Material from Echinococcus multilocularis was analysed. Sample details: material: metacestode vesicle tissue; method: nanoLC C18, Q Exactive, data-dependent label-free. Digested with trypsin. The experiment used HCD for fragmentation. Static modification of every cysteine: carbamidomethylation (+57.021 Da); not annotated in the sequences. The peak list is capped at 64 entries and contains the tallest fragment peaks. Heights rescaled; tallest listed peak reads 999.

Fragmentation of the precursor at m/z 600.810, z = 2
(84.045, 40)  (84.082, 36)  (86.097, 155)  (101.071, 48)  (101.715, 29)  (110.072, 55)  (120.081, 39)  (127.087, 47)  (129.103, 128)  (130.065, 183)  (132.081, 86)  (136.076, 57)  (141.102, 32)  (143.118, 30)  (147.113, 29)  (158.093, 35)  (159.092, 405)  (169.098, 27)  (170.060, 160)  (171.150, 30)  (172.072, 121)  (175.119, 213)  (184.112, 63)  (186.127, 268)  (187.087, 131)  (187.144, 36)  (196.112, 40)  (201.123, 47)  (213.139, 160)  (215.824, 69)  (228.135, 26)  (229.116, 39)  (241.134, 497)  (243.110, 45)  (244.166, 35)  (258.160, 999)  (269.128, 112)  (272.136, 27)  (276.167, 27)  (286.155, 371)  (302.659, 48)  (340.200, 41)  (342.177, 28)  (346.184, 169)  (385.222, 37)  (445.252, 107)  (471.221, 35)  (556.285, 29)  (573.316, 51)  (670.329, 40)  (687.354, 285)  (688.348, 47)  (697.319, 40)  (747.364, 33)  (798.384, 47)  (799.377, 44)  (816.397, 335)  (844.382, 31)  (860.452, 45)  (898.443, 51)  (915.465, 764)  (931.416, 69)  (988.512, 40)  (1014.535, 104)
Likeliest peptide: WVVENQVGNR (confidence 0.99)
Modifications: none | Elemental formula: C52H81N17O16 | Explained intensity: 59% | Bond coverage: 8 of 9 | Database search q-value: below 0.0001 | Precursor neutral mass: 1199.605 Da
Ion assignments:
175.12: y1
346.18: y3
445.25: y4
573.32: y5
687.35: y6
816.40: y7
915.47: y8
1014.54: y9
286.16: b2
385.22: b3
158.09: y1-NH3
272.14: y2-NH3
556.29: y5-NH3
670.33: y6-NH3
798.38: y7-H2O
799.38: y7-NH3
898.44: y8-NH3
258.16: a2
172.07: int(GN)
228.14: int(QV)
243.11: int(NQ)
471.22: int(VENQ)
84.05: E-H2O immonium
101.07: Q immonium
159.09: W immonium
Probable co-eluting peptide: NVQLNESEIR (2+), giving b3 342.18, y6 747.36, y7 860.45, y8 988.51